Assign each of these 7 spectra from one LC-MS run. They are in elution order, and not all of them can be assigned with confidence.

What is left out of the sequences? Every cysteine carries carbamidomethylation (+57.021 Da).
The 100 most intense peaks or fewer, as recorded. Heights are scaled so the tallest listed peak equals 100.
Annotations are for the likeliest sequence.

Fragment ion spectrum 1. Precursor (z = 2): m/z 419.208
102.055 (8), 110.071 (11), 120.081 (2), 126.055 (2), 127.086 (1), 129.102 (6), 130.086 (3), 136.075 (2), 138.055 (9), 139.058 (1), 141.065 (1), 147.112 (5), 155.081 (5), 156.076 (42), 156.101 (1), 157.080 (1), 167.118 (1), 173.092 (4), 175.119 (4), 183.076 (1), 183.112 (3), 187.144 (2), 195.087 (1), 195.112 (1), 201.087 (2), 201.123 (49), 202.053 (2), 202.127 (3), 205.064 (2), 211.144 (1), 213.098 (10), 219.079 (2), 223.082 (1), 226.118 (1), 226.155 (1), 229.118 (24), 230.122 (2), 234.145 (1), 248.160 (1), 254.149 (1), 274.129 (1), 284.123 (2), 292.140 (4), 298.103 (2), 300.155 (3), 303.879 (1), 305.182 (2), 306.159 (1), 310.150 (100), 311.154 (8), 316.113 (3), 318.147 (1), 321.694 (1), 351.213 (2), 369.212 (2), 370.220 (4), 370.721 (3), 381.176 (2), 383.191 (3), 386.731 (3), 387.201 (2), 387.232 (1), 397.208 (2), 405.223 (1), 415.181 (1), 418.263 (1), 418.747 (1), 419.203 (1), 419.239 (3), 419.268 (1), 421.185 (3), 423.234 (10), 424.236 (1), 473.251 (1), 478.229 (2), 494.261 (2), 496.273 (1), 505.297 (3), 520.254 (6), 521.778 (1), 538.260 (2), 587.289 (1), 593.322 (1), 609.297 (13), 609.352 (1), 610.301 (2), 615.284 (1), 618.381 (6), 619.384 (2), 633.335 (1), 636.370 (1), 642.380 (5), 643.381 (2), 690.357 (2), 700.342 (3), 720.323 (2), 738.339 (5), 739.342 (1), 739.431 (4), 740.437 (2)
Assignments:
102.055 Imm-E
110.071 Imm-H
127.086 int. PG-CO
155.081 int. PG
156.076 y1
157.080 y1 13C
173.092 int. EA-CO
183.076 int. EA-H2O
195.087 y2-H2O
201.087 int. EA
201.123 a2
202.127 a2 13C
211.144 int. IP
213.098 y2
229.118 b2
230.122 b2 13C
292.140 y3-H2O
298.103 int. EAD-H2O
300.155 b3
310.150 y3
311.154 y3 13C
316.113 int. EAD
383.191 int. DIPG
397.208 int. ADIP
405.223 y4-H2O
415.181 b4
423.234 y4
424.236 y4 13C
520.254 y5-H2O
538.260 y5
609.297 y6
610.301 y6 13C
720.323 y7-H2O
738.339 y7
739.342 y7 13C
Peptide: VEADIPGH - confident
Modifications: none
Calculated monoisotopic mass: 836.4028 Da
Explained intensity: 71%
Organism: Homo sapiens
Specificity: one end was not made by the enzyme

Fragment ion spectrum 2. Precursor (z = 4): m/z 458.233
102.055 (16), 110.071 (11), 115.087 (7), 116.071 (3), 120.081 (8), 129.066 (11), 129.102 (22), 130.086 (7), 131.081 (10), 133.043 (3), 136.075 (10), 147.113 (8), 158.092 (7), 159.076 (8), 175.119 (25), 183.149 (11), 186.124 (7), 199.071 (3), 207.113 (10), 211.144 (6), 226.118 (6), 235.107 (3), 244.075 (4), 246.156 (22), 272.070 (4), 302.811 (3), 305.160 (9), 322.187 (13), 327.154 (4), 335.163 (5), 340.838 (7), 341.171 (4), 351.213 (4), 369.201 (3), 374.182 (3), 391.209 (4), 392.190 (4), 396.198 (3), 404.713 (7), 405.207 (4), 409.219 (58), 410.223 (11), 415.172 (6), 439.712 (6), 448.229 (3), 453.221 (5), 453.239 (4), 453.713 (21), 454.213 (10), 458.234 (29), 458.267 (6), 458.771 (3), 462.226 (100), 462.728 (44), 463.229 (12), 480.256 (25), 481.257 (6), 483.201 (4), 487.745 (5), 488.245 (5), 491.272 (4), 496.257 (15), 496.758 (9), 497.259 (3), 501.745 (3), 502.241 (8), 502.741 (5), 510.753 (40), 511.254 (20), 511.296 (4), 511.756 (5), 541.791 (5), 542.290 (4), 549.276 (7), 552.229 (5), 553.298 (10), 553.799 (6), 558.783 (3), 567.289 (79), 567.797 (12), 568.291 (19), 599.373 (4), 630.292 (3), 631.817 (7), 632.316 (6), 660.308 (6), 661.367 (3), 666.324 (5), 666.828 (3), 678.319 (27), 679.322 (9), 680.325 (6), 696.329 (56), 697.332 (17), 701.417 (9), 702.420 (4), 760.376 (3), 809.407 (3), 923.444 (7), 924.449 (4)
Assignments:
102.055 Imm-E
110.071 Imm-H
120.081 Imm-F
131.081 int. SA-CO
136.075 Imm-Y
158.092 y1-NH3
159.076 int. SA
175.119 y1
183.149 int. PL-CO
207.113 int. SF-CO
211.144 int. PL
226.118 b2-H2O
235.107 int. SF
305.160 y2-NH3
322.187 y2
340.838 b8^3+
341.171 b8^3+ 13C
391.209 y3-H2O
392.190 y3-NH3
396.198 b6-H2O^2+
405.207 b6^2+
409.219 y3
410.223 y3 13C
415.172 int. HYN
453.221 b7-H2O^2+
453.713 b7-NH3^2+
454.213 b7-NH3^2+ 13C
462.226 b7^2+
462.728 b7^2+ 13C
463.229 b7^2+ 13C2
480.256 y4
481.257 y4 13C
491.272 b4-H2O
501.745 b8-H2O^2+
502.241 b8-NH3^2+
502.741 b8-NH3^2+ 13C
510.753 b8^2+
511.254 b8^2+ 13C
511.756 b8^2+ 13C2
549.276 y5-H2O
552.229 int. HHYN
558.783 b9-NH3^2+
567.289 y5
568.291 y5 13C
631.817 b10^2+
632.316 b10^2+ 13C
666.324 b11-H2O^2+
666.828 b11-H2O^2+ 13C
678.319 y6-H2O
679.322 y6-H2O 13C
680.325 y6-H2O 13C2
696.329 y6
697.332 y6 13C
809.407 b6
923.444 b7
924.449 b7 13C
Peptide: DKKHHYNPLESASFR with an M+1 precursor - confident
Modifications: none
Calculated monoisotopic mass: 1827.9016 Da
Explained intensity: 73%
Organism: Homo sapiens

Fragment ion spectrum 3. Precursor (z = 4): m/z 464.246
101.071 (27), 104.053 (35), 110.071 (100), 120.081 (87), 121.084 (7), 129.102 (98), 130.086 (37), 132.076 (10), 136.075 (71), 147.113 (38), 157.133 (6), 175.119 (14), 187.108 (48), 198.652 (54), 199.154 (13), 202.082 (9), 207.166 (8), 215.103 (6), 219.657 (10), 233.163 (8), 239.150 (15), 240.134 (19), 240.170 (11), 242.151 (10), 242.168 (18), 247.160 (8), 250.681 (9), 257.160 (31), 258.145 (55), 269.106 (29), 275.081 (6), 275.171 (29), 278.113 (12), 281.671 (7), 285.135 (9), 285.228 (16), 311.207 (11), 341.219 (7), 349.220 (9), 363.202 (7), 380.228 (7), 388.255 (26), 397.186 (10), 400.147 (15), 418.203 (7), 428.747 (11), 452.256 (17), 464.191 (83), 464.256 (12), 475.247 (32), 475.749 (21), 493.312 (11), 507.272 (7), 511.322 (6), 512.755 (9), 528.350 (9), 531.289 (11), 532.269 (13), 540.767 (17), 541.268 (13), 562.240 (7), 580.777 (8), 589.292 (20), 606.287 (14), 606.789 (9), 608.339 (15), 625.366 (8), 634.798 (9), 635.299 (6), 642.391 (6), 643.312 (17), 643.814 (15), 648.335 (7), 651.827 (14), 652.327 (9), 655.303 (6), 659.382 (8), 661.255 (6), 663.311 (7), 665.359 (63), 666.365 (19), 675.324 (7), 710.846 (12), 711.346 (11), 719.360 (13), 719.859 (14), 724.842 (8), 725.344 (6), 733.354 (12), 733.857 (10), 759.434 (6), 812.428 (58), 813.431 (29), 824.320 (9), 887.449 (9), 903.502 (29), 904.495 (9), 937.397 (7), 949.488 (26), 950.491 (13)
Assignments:
101.071 Imm-Q
104.053 Imm-M
110.071 Imm-H
120.081 Imm-F
121.084 Imm-F 13C
129.102 b2^2+
130.086 y1-NH3
136.075 Imm-Y
147.113 y1
202.082 int. SN
240.170 b2-NH3
242.151 int. IQ
257.160 y2-H2O
258.145 y2-NH3
269.106 int. MH
275.171 y2
278.113 int. GGY
285.135 int. HF
311.207 b3-NH3
388.255 y3
400.147 int. MMH
475.247 y8^2+
475.749 y8^2+ 13C
511.322 b5-NH3
512.755 b9-NH3^2+
528.350 b5
540.767 y9^2+
541.268 y9^2+ 13C
606.287 y10^2+
606.789 y10^2+ 13C
608.339 y5
625.366 b6-NH3
642.391 b6
643.312 b12-NH3^2+
643.814 b12-NH3^2+ 13C
648.335 y6-NH3
651.827 b12^2+
652.327 b12^2+ 13C
663.311 y11^2+
665.359 y6
666.365 y6 13C
724.842 b13-NH3^2+
725.344 b13-NH3^2+ 13C
733.354 b13^2+
733.857 b13^2+ 13C
812.428 y7
813.431 y7 13C
887.449 b8-NH3
949.488 y8
950.491 y8 13C
Peptide: KKALSNMMHFGGYIQK with an M+1 precursor - confident
Modifications: none
Calculated monoisotopic mass: 1851.9488 Da
Explained intensity: 65%
Organism: Homo sapiens

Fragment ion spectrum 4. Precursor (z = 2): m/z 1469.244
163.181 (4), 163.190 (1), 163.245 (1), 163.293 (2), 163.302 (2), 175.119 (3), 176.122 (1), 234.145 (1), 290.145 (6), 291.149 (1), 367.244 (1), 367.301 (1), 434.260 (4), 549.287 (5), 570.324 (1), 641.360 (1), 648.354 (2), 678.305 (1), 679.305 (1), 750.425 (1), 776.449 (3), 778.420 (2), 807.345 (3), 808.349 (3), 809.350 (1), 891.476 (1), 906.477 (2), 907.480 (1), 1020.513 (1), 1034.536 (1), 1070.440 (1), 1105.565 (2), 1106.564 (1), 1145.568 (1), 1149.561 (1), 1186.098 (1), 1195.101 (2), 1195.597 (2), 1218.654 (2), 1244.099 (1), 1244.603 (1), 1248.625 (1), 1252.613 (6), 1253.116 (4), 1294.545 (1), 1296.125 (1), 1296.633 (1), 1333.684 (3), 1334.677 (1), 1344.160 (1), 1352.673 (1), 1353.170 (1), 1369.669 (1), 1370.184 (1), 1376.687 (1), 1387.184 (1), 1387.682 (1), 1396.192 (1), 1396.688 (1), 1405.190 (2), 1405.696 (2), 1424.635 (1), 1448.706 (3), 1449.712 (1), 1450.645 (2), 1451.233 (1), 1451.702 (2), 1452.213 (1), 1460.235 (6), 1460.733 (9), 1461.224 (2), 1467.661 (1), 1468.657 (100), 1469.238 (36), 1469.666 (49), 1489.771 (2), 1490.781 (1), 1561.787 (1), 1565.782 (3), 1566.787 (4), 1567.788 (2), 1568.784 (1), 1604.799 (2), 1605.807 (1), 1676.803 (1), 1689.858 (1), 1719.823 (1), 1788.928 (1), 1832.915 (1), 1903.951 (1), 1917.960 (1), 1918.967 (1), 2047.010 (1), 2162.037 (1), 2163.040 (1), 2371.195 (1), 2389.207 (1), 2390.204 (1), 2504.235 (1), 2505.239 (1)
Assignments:
234.145 y2
434.260 y4
549.287 y5
570.324 b5
641.360 b6
648.354 y6
750.425 a7
776.449 y7
778.420 b7
891.476 y8
906.477 b8
907.480 b8 13C
1020.513 y9
1034.536 b9
1105.565 b10
1106.564 b10 13C
1145.568 b20^2+
1149.561 y10
1186.098 b21-H2O^2+
1195.101 b21^2+
1195.597 b21^2+ 13C
1218.654 b11
1244.099 b22-NH3^2+
1244.603 b22-NH3^2+ 13C
1248.625 y11
1252.613 b22^2+
1253.116 b22^2+ 13C
1296.125 b23^2+
1296.633 b23^2+ 13C
1333.684 b12
1334.677 b12 13C
1344.160 b24-NH3^2+
1352.673 b24^2+
1353.170 b24^2+ 13C
1369.669 y24^2+
1376.687 y12
1387.184 b25-H2O^2+
1387.682 b25-H2O^2+ 13C
1396.192 b25^2+
1396.688 b25^2+ 13C
1405.190 y25^2+
1405.696 y25^2+ 13C
1448.706 b13
1449.712 b13 13C
1460.235 parent-H2O^2+
1460.733 parent-H2O^2+ 13C
1461.224 parent-H2O^2+ 13C2
1469.238 parent^2+
1489.771 y13
1490.781 y13 13C
1561.787 b14
1604.799 y14
1605.807 y14 13C
1689.858 b15
1719.823 y15
1788.928 b16
1832.915 y16
1903.951 y17
1917.960 b17
1918.967 b17 13C
2047.010 b18
2162.037 b19
2163.040 b19 13C
2371.195 b21-H2O
2389.207 b21
2390.204 b21 13C
2504.235 b22
2505.239 b22 13C
Peptide: KALQEAHQQALDDLQVEEDKVN[+0.9840]SLSK - confident
Modifications: deamidation on N22
Calculated monoisotopic mass: 2936.4727 Da
Explained intensity: 41%
Organism: Homo sapiens

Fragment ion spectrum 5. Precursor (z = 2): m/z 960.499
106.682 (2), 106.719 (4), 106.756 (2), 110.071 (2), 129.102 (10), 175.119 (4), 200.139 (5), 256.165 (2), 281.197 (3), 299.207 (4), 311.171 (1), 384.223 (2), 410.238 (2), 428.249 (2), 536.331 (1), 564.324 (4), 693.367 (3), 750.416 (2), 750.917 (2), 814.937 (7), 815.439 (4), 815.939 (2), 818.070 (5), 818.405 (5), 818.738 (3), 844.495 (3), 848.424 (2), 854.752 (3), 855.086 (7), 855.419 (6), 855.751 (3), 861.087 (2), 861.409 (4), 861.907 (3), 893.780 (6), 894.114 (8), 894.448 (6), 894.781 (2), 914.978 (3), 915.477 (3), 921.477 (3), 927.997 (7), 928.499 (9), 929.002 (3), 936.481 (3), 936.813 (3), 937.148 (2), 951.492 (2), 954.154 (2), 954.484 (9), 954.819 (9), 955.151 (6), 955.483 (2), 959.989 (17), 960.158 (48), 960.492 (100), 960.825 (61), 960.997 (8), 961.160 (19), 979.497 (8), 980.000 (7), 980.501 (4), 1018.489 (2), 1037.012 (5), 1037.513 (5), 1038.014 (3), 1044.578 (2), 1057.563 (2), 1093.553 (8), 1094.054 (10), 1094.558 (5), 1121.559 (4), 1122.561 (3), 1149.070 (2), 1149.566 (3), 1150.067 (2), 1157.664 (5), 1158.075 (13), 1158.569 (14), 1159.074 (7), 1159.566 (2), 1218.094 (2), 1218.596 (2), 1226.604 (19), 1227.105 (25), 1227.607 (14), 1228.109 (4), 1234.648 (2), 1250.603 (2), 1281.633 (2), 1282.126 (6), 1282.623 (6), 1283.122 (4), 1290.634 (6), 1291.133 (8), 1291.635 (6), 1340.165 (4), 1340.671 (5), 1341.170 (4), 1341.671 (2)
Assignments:
175.119 y1
410.238 b4-H2O
428.249 b4
848.424 y7
927.997 parent-CH4SO^2+
928.499 parent-CH4SO^2+ 13C
929.002 parent-CH4SO^2+ 13C2
954.484 b9-H2O
955.483 b9-H2O 13C
959.989 parent^2+
960.492 parent^2+ 13C
960.997 parent^2+ 13C2
1057.563 y10-CH4SO
1121.559 y10
1122.561 y10 13C
1234.648 y11
Peptide: KLADEQLSSVIQDM[+15.9949]AVR with an M+1 precursor - probable
Modifications: oxidation on M14
Calculated monoisotopic mass: 1917.9830 Da
Explained intensity: 26%
Organism: Homo sapiens

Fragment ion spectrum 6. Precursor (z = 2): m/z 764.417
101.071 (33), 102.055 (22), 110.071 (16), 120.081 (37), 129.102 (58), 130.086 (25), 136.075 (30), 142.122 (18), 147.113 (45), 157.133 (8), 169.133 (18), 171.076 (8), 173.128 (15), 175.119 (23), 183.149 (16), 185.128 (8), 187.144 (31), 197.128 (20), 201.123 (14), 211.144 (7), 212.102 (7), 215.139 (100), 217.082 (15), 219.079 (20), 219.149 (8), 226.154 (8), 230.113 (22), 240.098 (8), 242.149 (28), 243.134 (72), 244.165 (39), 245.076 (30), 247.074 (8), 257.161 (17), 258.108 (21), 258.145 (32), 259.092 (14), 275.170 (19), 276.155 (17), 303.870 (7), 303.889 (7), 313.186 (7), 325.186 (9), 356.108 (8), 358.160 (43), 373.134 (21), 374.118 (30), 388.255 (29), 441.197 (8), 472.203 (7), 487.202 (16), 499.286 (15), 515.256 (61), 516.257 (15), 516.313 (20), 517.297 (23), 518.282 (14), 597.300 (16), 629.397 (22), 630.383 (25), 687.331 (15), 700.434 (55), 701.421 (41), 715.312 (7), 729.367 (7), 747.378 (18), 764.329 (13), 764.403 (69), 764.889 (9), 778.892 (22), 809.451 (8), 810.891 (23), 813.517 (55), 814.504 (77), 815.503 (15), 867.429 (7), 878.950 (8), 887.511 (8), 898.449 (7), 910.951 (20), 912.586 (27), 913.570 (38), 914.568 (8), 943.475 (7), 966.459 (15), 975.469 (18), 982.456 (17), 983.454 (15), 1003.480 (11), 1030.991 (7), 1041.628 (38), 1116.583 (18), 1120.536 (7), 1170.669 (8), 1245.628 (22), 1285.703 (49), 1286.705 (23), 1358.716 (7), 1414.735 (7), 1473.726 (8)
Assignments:
101.071 Imm-Q
102.055 Imm-E
129.102 y1-H2O
130.086 y1-NH3
147.113 y1
215.139 a2
243.134 b2
257.161 y2-H2O
258.145 y2-NH3
275.170 y2
313.186 int. ALQ
356.108 int. EDE-H2O
358.160 b3
374.118 int. EDE
388.255 y3
487.202 b4
499.286 y4-NH3
516.313 y4
629.397 y5
700.434 y6
715.312 b6
813.517 y7
912.586 y8
1041.628 y9
1170.669 y10
1285.703 y11
1286.705 y11 13C
1414.735 y12
Peptide: IEDEQ[+0.9840]VLALQLQK - probable
Modifications: deamidation on Q5
Calculated monoisotopic mass: 1526.8192 Da
Explained intensity: 41%
Organism: Homo sapiens

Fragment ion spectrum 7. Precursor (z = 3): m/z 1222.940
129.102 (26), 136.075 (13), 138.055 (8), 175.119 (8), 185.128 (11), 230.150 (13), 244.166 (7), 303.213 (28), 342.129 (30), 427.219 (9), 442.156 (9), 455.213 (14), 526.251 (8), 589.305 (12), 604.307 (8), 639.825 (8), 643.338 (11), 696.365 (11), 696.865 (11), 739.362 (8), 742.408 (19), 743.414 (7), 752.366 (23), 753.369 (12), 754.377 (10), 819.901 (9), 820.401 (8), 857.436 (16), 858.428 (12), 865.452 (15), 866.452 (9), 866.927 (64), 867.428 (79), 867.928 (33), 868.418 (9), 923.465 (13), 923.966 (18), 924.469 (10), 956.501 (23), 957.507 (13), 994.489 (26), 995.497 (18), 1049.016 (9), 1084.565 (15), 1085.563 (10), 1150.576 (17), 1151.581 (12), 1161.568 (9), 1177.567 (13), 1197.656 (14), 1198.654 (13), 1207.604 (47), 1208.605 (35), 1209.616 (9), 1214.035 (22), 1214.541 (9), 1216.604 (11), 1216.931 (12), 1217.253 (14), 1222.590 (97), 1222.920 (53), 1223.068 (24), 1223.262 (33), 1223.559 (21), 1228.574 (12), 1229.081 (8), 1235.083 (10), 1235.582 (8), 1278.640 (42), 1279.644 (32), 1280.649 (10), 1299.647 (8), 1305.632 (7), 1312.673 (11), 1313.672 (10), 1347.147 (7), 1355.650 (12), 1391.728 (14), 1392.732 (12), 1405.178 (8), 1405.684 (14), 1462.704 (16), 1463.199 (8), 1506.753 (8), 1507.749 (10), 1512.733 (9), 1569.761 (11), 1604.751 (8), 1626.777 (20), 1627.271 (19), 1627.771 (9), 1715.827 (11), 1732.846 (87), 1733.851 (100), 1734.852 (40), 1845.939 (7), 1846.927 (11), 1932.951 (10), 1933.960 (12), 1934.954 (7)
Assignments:
129.102 y1-H2O
136.075 Imm-Y
185.128 b2
230.150 int. TK
303.213 y2
342.129 int. PED
455.213 int. LPED
526.251 int. PEDIA
589.305 y5
604.307 y11^2+
639.825 y12^2+
643.338 b6
696.365 y13^2+
696.865 y13^2+ 13C
742.408 b7
743.414 b7 13C
752.366 y6
753.369 y6 13C
754.377 y6 13C2
819.901 b15-H2O^2+
820.401 b15-H2O^2+ 13C
857.436 b8
865.452 y7
866.452 y7 13C
866.927 y16^2+
867.428 y16^2+ 13C
867.928 y16^2+ 13C2
923.465 y17^2+
923.966 y17^2+ 13C
924.469 y17^2+ 13C2
956.501 b9
957.507 b9 13C
994.489 y8
995.497 y8 13C
1084.565 b10
1085.563 b10 13C
1150.576 y10
1151.581 y10 13C
1197.656 b11
1198.654 b11 13C
1207.604 y11
1208.605 y11 13C
1209.616 y11 13C2
1216.604 parent-NH3^3+
1216.931 parent-NH3^3+ 13C
1278.640 y12
1279.644 y12 13C
1280.649 y12 13C2
1312.673 b12
1313.672 b12 13C
1391.728 y13
1392.732 y13 13C
1506.753 y14
1507.749 y14 13C
1569.761 b14
1715.827 y16-NH3
1732.846 y16
1733.851 y16 13C
1734.852 y16 13C2
1845.939 y17
1846.927 y17 13C
1932.951 b17
1933.960 b17 13C
1934.954 b17 13C2
Peptide: IATKNDVDVQIDQESYLPEDIAGGVEIYNGDRK with an M+2 precursor - likely or IATKNDVDVQIDQ[+0.9840]ESYLPEDIAGGVEIYNGDRK with an M+1 precursor - unlikely
Deamidation and a 13C precursor both add about 1 Da.
Organism: Homo sapiens

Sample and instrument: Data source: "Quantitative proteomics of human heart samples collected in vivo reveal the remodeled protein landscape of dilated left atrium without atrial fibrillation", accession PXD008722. The sample derives from Homo sapiens. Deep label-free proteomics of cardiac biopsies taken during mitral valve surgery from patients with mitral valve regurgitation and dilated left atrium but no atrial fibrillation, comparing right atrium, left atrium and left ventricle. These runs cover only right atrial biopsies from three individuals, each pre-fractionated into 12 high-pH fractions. Sample details: material: right atrium biopsy; clinical group: mitral valve regurgitation; fraction: 8. Cleavage enzyme: trypsin. Mass spectrometer Q Exactive, fragmentation HCD.